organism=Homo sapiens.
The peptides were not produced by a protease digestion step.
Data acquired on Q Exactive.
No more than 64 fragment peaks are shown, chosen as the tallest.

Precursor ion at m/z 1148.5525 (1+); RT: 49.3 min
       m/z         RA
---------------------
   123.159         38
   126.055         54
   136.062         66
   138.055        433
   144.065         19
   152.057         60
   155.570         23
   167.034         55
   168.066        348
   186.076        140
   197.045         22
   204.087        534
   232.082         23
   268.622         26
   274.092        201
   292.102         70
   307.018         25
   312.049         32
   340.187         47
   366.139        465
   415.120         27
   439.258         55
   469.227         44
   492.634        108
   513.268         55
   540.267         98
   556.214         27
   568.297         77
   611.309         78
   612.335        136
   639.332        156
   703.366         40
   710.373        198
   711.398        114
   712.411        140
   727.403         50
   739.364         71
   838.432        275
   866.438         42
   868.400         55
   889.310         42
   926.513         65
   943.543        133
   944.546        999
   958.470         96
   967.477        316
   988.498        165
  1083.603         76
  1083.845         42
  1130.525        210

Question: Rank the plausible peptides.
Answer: VPLEEAAQEY [0.99]

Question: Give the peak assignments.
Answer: 439.258 -> b4; 568.297 -> b5; 639.332 -> b6; 710.373 -> b7; 838.432 -> b8; 967.477 -> b9; 1130.525 -> prec-H2O

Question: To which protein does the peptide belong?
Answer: E3 ubiquitin-protein ligase TRIM21 (TRIM21, P19474), residues 126 to 135.

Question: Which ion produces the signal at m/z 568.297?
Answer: mz=568.297; ion=b5; description=the first 5 residues (VPLEE), charge 1+

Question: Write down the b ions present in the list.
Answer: b4, b5, b6, b7, b8 and b9.

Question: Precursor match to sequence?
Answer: Compared with the calculated m/z (1148.5470), the error amounts to +4.8 ppm.